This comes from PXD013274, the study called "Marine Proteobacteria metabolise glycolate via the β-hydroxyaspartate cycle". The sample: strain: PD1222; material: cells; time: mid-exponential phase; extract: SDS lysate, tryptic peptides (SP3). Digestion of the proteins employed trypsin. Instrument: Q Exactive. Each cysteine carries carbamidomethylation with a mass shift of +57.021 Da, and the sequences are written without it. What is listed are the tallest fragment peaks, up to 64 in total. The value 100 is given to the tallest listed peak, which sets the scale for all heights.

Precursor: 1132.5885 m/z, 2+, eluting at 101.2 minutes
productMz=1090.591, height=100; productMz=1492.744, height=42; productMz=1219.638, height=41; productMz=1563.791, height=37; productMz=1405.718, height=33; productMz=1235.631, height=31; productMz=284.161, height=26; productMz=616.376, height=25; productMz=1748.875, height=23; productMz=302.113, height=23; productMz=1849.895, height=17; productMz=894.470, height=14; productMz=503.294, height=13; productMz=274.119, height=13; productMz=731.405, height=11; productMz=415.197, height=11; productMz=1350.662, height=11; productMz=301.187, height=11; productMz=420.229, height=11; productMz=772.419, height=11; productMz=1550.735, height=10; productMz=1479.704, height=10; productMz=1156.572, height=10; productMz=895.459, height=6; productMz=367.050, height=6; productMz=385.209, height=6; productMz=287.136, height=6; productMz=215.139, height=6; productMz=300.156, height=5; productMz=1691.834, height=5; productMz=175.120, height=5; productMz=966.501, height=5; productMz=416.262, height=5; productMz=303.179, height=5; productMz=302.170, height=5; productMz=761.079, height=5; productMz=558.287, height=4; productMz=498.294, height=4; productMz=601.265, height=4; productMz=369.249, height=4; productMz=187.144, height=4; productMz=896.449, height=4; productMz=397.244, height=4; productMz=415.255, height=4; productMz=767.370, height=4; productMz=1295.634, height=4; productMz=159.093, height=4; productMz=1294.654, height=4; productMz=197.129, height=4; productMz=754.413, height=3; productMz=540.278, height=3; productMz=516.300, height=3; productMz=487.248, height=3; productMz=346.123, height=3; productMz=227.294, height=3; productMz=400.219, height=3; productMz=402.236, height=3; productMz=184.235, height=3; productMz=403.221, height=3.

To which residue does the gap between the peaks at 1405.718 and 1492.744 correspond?
The gap is 87.026, which matches serine (S), residue mass 87.032.

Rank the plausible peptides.
1. ITSLTGQASWEPVYDLSLQR [90%]

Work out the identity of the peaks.
m/z 175.120: y1
m/z 303.179: y2
m/z 416.262: y3
m/z 503.294: y4
m/z 616.376: y5
m/z 731.405: y6
m/z 894.470: y7
m/z 1090.591: y9
m/z 1219.638: y10
m/z 1405.718: y11
m/z 1492.744: y12
m/z 1563.791: y13
m/z 1691.834: y14
m/z 1748.875: y15
m/z 1849.895: y16
m/z 215.139: b2
m/z 302.170: b3
m/z 415.255: b4
m/z 516.300: b5
m/z 772.419: b8
m/z 197.129: b2-H2O
m/z 284.161: b3-H2O
m/z 397.244: b4-H2O
m/z 498.294: b5-H2O
m/z 754.413: b8-H2O
m/z 1156.572: b11-H2O
m/z 187.144: a2
m/z 274.119: internal SW
m/z 287.136: internal TGQ
m/z 400.219: internal LTGQ
m/z 403.221: internal TSLT
m/z 159.093: immonium W
Probably mixed in: DWIADLAEDPATASTTSVCLK, charge 2, m/z 1132.54; its peaks: b2 302.113, b3 415.197, y3 420.229, b5 601.265, y8 895.459, y12 1235.631, y13 1350.662, y14 1479.704, y15 1550.735